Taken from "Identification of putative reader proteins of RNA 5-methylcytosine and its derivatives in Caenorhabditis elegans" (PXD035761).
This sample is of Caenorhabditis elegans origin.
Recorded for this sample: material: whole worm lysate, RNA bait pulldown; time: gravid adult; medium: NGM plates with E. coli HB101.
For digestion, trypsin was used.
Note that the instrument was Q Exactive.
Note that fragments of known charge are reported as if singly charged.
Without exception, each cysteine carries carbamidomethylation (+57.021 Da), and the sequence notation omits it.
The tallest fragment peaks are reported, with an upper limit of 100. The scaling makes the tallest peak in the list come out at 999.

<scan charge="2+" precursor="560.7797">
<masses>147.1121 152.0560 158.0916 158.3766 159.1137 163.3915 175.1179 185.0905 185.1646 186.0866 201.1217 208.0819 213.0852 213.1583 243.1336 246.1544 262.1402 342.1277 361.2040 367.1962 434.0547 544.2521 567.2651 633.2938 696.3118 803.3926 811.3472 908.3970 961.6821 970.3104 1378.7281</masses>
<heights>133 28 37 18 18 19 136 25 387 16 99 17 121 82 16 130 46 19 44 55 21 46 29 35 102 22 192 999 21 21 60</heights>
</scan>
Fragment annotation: {"147.1121": "y1", "367.1962": "y3", "696.3118": "y6", "811.3472": "y7", "908.3970": "y8", "213.1583": "b2", "185.1646": "a2", "185.0905": "int(PD-CO)", "213.0852": "int(PD)", "342.1277": "int(PDE)"}
Peptide call: LVPDEAEGYK, probability 0.99
Modifications: none
Molecular formula: C50H77N11O18
Backbone bonds with an ion: 5 of 9
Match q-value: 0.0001
Protein match: Dihydrolipoyllysine-residue acetyltransferase component of pyruvate dehydrogenase complex, mitochondrial (dlat-1, Q19749)
Residues: 458-467
Protein's organism: Caenorhabditis elegans